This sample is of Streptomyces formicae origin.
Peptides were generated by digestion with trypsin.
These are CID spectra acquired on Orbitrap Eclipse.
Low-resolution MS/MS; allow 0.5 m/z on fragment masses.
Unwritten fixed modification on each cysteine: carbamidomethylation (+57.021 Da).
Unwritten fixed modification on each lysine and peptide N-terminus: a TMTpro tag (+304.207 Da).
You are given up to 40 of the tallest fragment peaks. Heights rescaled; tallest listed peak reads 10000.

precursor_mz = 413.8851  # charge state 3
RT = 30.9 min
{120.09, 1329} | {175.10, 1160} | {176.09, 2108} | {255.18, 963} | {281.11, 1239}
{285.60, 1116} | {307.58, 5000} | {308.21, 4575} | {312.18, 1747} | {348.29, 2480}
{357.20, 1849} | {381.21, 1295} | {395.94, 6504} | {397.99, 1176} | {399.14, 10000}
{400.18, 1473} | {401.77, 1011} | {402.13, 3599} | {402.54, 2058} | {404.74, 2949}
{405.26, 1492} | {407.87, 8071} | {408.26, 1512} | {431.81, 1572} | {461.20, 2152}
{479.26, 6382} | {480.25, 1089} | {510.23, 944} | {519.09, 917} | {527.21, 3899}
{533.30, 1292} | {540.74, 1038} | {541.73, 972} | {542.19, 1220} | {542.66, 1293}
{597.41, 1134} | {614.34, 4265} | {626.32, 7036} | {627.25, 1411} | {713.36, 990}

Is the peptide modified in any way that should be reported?
Nope.

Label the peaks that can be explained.
y(1)+ +R (175.10), y(2)+ +H (312.18), y(3)+ +S (399.14), y(4)+ +Q (527.21), y(5)+ +S (614.34), y(5)++ (307.58), b(2)+ +SS (479.26), b(3)+ +F (626.32), b(4)+ +S (713.36), b(4)++ (357.20), b(7)++ +QSH (533.30), y(4)-NH3+ (510.23), b(2)-H2O+ (461.20), b(4)-H2O++ (348.29), y(6)++ or y(3)-H2O+ (381.21), prec-H2O+++ (407.87), F immonium (120.09), y(3)+ iso1 (400.18), b(2)+ iso1 (480.25), b(3)+ iso1 (627.25)

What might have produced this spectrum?
SSFSQSHR - 99%

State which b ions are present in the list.
b2, b3, b4 and b7.

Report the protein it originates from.
DUF5667 domain-containing protein (KY5_4535c, A0A291QDM1), residues 240 to 247.

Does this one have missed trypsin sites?
No missed cleavages.